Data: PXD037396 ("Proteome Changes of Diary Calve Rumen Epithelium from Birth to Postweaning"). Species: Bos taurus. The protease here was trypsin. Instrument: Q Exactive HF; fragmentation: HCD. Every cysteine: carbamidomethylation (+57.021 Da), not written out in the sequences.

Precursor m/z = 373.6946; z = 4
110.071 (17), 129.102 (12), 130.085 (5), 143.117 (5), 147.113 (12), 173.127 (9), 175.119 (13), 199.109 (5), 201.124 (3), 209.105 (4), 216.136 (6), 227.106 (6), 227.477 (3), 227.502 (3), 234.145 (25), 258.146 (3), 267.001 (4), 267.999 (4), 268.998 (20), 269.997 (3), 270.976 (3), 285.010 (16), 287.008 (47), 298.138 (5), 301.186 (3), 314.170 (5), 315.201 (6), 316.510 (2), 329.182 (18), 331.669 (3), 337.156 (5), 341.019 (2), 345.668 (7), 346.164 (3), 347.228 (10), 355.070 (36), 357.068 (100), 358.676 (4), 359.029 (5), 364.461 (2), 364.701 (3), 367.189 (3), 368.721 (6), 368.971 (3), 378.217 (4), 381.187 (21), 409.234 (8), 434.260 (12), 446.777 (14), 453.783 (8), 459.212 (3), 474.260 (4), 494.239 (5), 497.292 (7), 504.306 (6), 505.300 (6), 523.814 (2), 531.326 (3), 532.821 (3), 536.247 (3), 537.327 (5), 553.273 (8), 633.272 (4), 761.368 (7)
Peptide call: KSEAHHAPEASLSK, secure, 99%
Mods: none | Error: +1.0 ppm | Share of listed intensity explained: 29% | Bonds covered: 9 of 13 | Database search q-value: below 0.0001 | From protein: Complement factor I (CFI, A0A3Q1MIF4) | Location: 33-46
Peak labels:
147.113 → y(1)
234.145 → y(2)
347.228 → y(3)
434.260 → y(4)
505.300 → y(5)
216.136 → b(2)
553.273 → b(5)
345.668 → b(6)++
761.368 → b(7)
381.187 → b(7)++
494.239 → b(9)++
129.102 → y(1)-H2O
130.085 → y(1)-NH3
199.109 → b(2)-NH3
536.247 → b(5)-NH3
337.156 → b(6)-NH3++
298.138 → internal APE
346.164 → internal AHH
110.071 → immonium H